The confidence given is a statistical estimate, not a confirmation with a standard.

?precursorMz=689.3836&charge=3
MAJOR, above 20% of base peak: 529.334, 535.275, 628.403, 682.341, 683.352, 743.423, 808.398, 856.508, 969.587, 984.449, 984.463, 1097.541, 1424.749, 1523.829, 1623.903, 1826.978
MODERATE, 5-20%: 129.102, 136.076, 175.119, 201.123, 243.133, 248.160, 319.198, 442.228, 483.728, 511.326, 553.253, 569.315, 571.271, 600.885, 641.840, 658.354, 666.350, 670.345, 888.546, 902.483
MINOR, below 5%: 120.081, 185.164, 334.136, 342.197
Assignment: GEAKPTDK[+27.9949]EIIIDVPLATK (long shot, 15%) or [+27.9949]-GEAKPTDKEIIIDVPLATK (long shot, 10%) or GEAK[+27.9949]PTDKEIIIDVPLATK (long shot, 5%)
Peak labels (best match): 129.102: y1-H2O, 248.160: y2, 319.198: y3, 442.228: int(KPTD), 483.728: b9-H2O++, 511.326: y5-H2O, 529.334: y5, 628.403: y6, 743.423: y7, 856.508: y8, 969.587: y9, 984.463: b9, 1097.541: b10

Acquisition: Organism of origin: Chlamydomonas reinhardtii. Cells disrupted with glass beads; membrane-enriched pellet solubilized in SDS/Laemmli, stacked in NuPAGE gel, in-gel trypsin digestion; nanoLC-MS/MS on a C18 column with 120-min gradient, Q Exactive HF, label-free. Sample conditions: material: cells, membrane-enriched pellet; treatment: UV-B; time: 16 h; medium: High Salt Medium. The protein sample was treated with trypsin for digestion. What were the spectra measured on? Q Exactive HF.